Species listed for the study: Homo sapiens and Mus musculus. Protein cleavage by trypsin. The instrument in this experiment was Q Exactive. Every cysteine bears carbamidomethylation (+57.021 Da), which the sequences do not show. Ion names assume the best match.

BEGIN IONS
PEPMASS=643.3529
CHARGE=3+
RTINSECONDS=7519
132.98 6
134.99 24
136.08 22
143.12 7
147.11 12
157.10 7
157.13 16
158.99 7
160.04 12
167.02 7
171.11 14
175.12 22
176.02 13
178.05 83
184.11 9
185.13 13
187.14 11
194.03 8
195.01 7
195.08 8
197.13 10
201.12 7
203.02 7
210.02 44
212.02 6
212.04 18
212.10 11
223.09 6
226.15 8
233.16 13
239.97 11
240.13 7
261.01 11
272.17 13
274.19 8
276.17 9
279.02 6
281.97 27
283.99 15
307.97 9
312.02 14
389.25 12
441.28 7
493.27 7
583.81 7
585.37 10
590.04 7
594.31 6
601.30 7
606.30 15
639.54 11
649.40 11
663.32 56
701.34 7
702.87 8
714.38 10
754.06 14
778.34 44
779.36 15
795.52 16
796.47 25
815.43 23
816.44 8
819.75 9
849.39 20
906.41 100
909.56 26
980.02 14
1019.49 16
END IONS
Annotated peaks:
906.41 y9
663.32 y6
778.34 y7
909.56 b8
796.47 b7
175.12 y1
849.39 y8
1019.49 y10
606.30 y5
389.25 y3
212.10 b2
649.40 b6
585.37 PKVLF internal
184.11 a2
276.17 y2
195.08 b2-NH3
Match: NPPKVLFLLGADGGCITR (almost certain, 99%)
Theoretical neutral mass: 1927.0350 Da
Error: +1.0 ppm
Bond coverage: 12 of 17
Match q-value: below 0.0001
Neutral mass: 1927.037 Da
Order not shown by the fragments: N1-P2, P3-L6, G14-C15